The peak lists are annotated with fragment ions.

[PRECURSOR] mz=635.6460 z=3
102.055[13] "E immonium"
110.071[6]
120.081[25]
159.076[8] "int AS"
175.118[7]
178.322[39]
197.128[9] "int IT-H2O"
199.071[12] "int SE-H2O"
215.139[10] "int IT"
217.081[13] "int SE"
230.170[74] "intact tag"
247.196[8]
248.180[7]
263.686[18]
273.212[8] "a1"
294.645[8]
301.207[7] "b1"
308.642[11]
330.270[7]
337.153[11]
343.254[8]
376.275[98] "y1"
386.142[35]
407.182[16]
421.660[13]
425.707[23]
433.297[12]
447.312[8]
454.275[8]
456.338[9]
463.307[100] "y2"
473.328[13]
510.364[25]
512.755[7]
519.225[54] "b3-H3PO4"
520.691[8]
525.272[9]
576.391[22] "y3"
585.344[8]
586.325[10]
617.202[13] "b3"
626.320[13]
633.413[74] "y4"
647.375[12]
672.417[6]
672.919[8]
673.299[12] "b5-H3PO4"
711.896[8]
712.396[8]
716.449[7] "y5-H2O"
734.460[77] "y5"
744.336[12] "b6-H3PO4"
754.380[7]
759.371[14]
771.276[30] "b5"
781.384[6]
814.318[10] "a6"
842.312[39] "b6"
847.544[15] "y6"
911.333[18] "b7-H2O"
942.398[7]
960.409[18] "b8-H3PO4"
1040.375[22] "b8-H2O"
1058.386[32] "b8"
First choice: (tmt)-AC(mmts)S(ph)PGASEITGLSK(tmt)
Confidence: 99%
Mods: a TMT 6/10/11-plex tag on the N-terminus, methylthio (MMTS) blocking on C2, phosphorylation on S3 and a TMT 6/10/11-plex tag on K14
Cleavages seen: 10 of 13
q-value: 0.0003
Protein: Three-prime repair exonuclease 1 (Trex1, Q91XB0)
Protein positions: 76-89
Observed mass: 1903.916 Da

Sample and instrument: Sample organism: Mus musculus. Sample conditions: strain: C57BL/6J; material: quadriceps muscle; extract: TiO2 phosphopeptide enrichment (acetyl-lysine flow-through); sex: female; mixed groups: young, aged, aged + Corylin, pooled reference. enzyme=trypsin. Recorded on Orbitrap Fusion Lumos.